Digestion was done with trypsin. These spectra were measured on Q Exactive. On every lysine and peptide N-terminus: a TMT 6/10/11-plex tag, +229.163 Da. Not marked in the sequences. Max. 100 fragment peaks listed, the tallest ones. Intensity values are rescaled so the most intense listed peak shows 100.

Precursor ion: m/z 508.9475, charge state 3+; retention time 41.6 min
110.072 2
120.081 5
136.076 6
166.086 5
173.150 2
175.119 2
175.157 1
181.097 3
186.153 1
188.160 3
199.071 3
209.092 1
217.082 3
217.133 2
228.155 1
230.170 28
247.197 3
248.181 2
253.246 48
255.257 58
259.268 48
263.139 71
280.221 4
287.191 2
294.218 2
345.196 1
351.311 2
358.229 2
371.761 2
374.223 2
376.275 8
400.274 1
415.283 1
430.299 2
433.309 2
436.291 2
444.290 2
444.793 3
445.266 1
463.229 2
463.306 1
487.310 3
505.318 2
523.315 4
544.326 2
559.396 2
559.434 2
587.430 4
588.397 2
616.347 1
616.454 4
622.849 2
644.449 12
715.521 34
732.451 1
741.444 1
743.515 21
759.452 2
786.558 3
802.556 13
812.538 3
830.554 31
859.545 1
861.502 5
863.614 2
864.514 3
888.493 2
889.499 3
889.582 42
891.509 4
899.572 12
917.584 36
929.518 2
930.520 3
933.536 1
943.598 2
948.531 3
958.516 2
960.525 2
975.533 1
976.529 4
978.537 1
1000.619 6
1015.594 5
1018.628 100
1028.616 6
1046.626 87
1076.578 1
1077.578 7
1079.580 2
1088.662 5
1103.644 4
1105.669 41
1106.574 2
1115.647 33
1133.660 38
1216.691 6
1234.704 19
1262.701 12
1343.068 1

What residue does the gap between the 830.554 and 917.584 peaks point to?
The step is 87.030; serine (S) has residue mass 87.032 and matches it.

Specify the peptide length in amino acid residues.
10 amino acid residues.

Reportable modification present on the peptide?
No reportable modification.

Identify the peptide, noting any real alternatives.
1) KGVSSESEPF: 0.99

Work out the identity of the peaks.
{"a6": 1018.628, "b6": 1046.626, "y2": 263.139, "a7": 1105.669, "b7": 1133.660, "b5": 917.584, "a3": 715.521, "b7-H2O": 1115.647, "b4": 830.554, "cleaved tag": 230.170, "b3": 743.515, "a8": 1234.704, "a4": 802.556, "b2": 644.449, "b8": 1262.701, "b5-H2O": 899.572, "b6-H2O": 1028.616, "y1": 166.086, "imm F": 120.081, "a2": 616.454, "b1": 587.430, "internal SE": 217.082, "internal SE-H2O": 199.071, "b4-H2O": 812.538, "b8-H2O++": 622.849, "a1": 559.434, "b1++": 294.218}

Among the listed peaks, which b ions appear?
b1, b2, b3, b4, b5, b6, b7 and b8.

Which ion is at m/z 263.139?
m/z 263.139 represents y2, namely the last 2 residues (PF), charge 1+.

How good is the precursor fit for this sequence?
The theoretical value, m/z 508.9485, yields a relative error of -2.0 ppm.